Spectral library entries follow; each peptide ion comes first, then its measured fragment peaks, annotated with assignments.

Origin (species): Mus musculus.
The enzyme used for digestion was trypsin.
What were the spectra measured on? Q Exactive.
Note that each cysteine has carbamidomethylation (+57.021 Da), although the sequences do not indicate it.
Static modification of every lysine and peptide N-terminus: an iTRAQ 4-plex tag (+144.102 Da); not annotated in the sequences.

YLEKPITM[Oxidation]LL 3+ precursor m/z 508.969
102.055,11(immonium E) 110.071,16 120.081,25 132.102,15(y1) 136.076,21(immonium Y) 145.108,24(whole tag) 159.092,10 173.128,10 175.119,23 216.146,16
223.108,9 251.150,9 274.152,12 291.215,35 294.181,11 308.173,11(b1) 314.113,13 315.215,32 387.236,13 411.252,9
411.751,85(b4++) 416.262,13 428.603,8 434.290,16 460.278,12(b5++) 462.284,50 502.823,44 516.820,41(b6++) 545.329,21 550.301,9(b3)
557.339,10 558.339,100(b7-H2O++) 561.355,16 567.344,25(b7++) 608.863,12 618.847,9 640.863,9(b8++) 666.357,26 676.379,82 822.499,12(b4)
Est. probability: 0.99

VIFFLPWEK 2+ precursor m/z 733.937
120.081,3(immonium F) 145.108,24(whole tag) 159.091,1(immonium W) 175.118,1 213.159,2 216.182,14(a1) 228.182,3 233.165,3(int(IF-CO)) 244.177,32(b1) 256.144,6(int(PW-CO))
261.160,7(int(IF)) 267.149,2(int(FF-CO)) 284.139,7(int(PW)) 291.215,37(y1) 295.144,4(int(FF)) 329.267,4(a2) 357.262,23(b2) 360.228,3 402.247,10(y2-H2O) 408.227,5(int(IFF))
413.182,6(int(PWE)) 420.257,31(y2) 476.335,14(a3) 504.330,34(b3) 559.288,2 606.337,16(y3) 616.321,2 623.404,11(a4) 651.399,16(b4) 685.380,3(y4-H2O)
701.387,1 702.389,4 703.390,100(y4) 764.480,3(b5) 798.460,2(y5-H2O) 816.474,14(y5) 963.543,6(y6) 1110.610,6(y7) 1223.697,4(y8) 1322.779,2
Est. probability: 0.99

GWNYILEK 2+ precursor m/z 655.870
110.071,39 120.081,22 136.076,17(immonium Y) 145.109,56(whole tag) 159.092,43(immonium W) 163.118,13 174.135,17(a1) 175.119,40 202.130,44(b1) 246.156,13
280.178,27 291.215,100(y1) 308.172,29 344.204,11 358.151,10 360.215,18(a2) 363.215,14 388.210,18(b2) 402.246,22(y2-H2O) 420.257,52(y2)
457.289,24 462.283,25 474.258,12(a3) 486.201,11 502.253,67(b3) 533.342,69(y3) 556.358,15 587.328,11 599.345,13 637.322,39(a4)
646.426,37(y4) 647.360,10(p-NH3++) 660.386,61 665.317,63(b4) 778.403,24(b5) 809.490,24(y5) 872.466,58 923.533,19(y6) 1003.507,30(b7-NH3) 1166.579,36
Est. probability: 0.99

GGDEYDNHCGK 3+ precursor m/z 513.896
110.071,47(immonium H) 145.108,23(whole tag) 175.119,26 277.144,11 291.215,42(y1) 305.140,12 323.167,13(y4++) 340.204,11 348.237,43(y2) 349.183,50
374.179,31(b3) 402.247,11 418.707,8 419.273,11 443.274,9 448.708,7 478.719,11 484.279,10 484.757,34 490.757,12
494.202,8 499.762,30 503.222,25(b4) 505.287,13 508.222,9(p-NH3+++) 508.266,61(y3) 508.555,10(p-NH3+++ isotope) 550.315,11 611.277,13 637.345,12
679.403,30 724.379,34 756.315,9 781.311,27(b6) 797.348,8 867.373,9 882.398,11 883.479,66 884.404,100 895.355,18(b7)
Est. probability: 0.99

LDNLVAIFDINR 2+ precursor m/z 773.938
120.081,12(immonium F) 136.076,6 145.108,25(whole tag) 158.092,6(y1-NH3) 175.119,42(y1) 228.134,7(int(NL)) 230.198,12(a1) 255.109,7 258.193,15(b1) 272.135,25(y2-NH3)
284.197,6(int(LVA)) 289.162,11(y2) 291.214,9 343.161,12(int(DNL)) 373.220,47(b2) 376.186,12(int(IFD)) 385.219,12(y3-NH3) 388.268,24 402.245,100(y3) 447.223,12(int(AIFD))
459.268,17(a3) 470.238,9(b3-NH3) 487.263,91(b3) 500.246,6(y4-NH3) 517.273,13(y4) 555.326,6 572.353,42(a4) 600.348,78(b4) 664.342,20(y5) 699.416,31(b5)
764.396,12 770.454,30(b6) 777.426,22(y6) 848.462,74(y7) 877.480,9 947.531,68(y8) 1060.615,23(y9) 1174.657,37(y10) 1289.685,30(y11) 1402.768,42
Est. probability: 0.99